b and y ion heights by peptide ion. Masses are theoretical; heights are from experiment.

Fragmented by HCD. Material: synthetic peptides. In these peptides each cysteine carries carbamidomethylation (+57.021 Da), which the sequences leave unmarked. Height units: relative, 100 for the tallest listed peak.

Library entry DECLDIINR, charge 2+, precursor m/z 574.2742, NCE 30
m=175.119 h=10 [y1]
m=245.077 h=23 [b2]
m=289.162 h=16 [y2]
m=402.246 h=32 [y3]
m=405.107 h=31 [b3]
m=452.239 h=11 [y7^2]
m=515.330 h=39 [y4]
m=518.192 h=3 [b4]
m=630.357 h=100 [y5]
m=633.218 h=5 [b5]
m=743.441 h=62 [y6]
m=903.472 h=56 [y7]

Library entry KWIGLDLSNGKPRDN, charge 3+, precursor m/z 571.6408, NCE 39
m=133.061 h=9 [y1]
m=315.182 h=11 [b2]
m=343.683 h=4 [y6^2]
m=400.704 h=5 [y7^2]
m=404.189 h=3 [y3]
m=428.266 h=11 [b3]
m=444.220 h=9 [y8^2]
m=485.287 h=6 [b4]
m=500.762 h=6 [y9^2]
m=501.242 h=100 [y4]
m=558.276 h=6 [y10^2]
m=598.371 h=5 [b5]
m=614.818 h=3 [y11^2]
m=629.337 h=7 [y5]
m=643.328 h=11 [y12^2]
m=686.358 h=31 [y6]
m=699.870 h=7 [y13^2]
m=713.398 h=18 [b6]
m=800.401 h=27 [y7]
m=826.482 h=3 [b7]
m=887.433 h=34 [y8]
m=913.514 h=2 [b8]
m=1000.517 h=11 [y9]
m=1115.544 h=10 [y10]
m=1228.628 h=2 [y11]
m=1285.650 h=8 [y12]

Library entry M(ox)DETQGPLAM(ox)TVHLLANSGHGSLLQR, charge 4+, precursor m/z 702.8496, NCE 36
m=175.119 h=23 [y1]
m=263.070 h=91 [b2]
m=392.112 h=56 [b3]
m=405.733 h=33 [y7^2]
m=416.262 h=12 [y3]
m=434.243 h=5 [y8^2]
m=477.759 h=4 [y9^2]
m=493.160 h=13 [b4]
m=501.611 h=5 [y14^3]
m=529.346 h=6 [y4]
m=534.781 h=11 [y10^2]
m=570.299 h=23 [y11^2]
m=616.378 h=19 [y5]
m=626.841 h=21 [y12^2]
m=641.007 h=15 [y18^3]
m=673.399 h=100 [y6]
m=683.383 h=35 [y13^2]
m=711.053 h=16 [y20^3]
m=730.060 h=4 [y21^3]
m=751.913 h=55 [y14^2]
m=801.447 h=11 [y15^2]
m=810.458 h=25 [y7]
m=851.971 h=18 [y16^2]
m=867.480 h=29 [y8]
m=925.489 h=15 [y17^2]
m=954.512 h=29 [y9]
m=961.007 h=18 [y18^2]
m=1017.549 h=6 [y19^2]
m=1068.554 h=43 [y10]
m=1094.586 h=11 [y21^2]
m=1139.592 h=59 [y11]
m=1252.676 h=56 [y12]
m=1365.760 h=27 [y13]
m=1502.819 h=15 [y14]